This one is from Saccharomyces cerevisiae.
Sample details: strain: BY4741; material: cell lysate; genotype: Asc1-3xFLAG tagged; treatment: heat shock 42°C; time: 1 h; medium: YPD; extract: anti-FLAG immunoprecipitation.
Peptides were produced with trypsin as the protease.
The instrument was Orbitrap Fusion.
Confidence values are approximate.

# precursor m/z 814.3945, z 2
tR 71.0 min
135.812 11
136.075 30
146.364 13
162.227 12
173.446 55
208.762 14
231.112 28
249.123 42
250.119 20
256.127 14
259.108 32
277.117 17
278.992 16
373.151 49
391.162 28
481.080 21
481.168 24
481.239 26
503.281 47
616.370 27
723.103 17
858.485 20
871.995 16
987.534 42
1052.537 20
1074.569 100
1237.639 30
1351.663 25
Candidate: EFNYSEELIDQLK
Probability: 99%
Could also be: n/a
Mods: none; Molecular formula: C73H110N16O26; Calculated monoisotopic mass: 1626.7777 Da; Precursor error: -2.0 ppm; Matched intensity: 62%; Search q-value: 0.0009; Taxon: Saccharomyces cerevisiae; Observed mass: 1626.774 Da; Stretches of unproven order: E1-F2, E7-L8, D10-K13
Explained peaks: y4 (503.28), y5 (616.37), y7 (858.49), y8 (987.53), y9 (1074.57), y10 (1237.64), y11 (1351.66), b2 (277.12), b3 (391.16), b2-18 (259.11), b3-18 (373.15), a2 (249.12), Imm-Y (136.08)